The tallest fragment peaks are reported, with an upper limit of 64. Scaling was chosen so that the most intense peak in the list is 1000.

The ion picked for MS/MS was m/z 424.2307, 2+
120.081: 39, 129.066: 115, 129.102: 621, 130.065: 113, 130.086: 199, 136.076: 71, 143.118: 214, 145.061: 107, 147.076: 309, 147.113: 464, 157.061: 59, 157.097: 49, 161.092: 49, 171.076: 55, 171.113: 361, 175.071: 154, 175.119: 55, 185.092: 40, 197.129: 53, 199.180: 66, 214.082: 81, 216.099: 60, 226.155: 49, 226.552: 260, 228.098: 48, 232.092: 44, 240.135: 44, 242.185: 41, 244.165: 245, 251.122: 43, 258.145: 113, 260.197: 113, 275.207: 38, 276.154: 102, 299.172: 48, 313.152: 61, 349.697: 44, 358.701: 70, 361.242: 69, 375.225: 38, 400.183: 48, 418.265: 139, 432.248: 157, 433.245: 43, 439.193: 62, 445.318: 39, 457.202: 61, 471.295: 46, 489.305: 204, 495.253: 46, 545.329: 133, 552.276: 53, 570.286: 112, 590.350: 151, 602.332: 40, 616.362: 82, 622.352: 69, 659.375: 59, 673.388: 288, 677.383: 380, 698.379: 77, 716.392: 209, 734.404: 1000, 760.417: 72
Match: SSGALGVEK (0.99)
Mods: none | Bonds covered: 8 of 8 | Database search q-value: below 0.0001 | Observed mass: 846.447 Da
Peaks accounted for:
  129.102 y1-18
  130.086 y1-17
  147.076 a2
  147.113 y1
  157.061 b2-18
  175.071 b2
  214.082 b3-18
  216.099 SGA internal
  232.092 b3
  258.145 y2-18
  276.154 y2
  299.172 GALG internal
  375.225 y3
  432.248 y4
  545.329 y5
  616.362 y6
  673.388 y7
  760.417 y8

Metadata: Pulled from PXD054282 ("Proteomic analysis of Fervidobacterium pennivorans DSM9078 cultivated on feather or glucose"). Biological source: Fervidobacterium pennivorans DSM 9078. Sample conditions: strain: DSM 9078; genome: CP003260. Digest: trypsin. Acquisition was done on Orbitrap Exploris 480.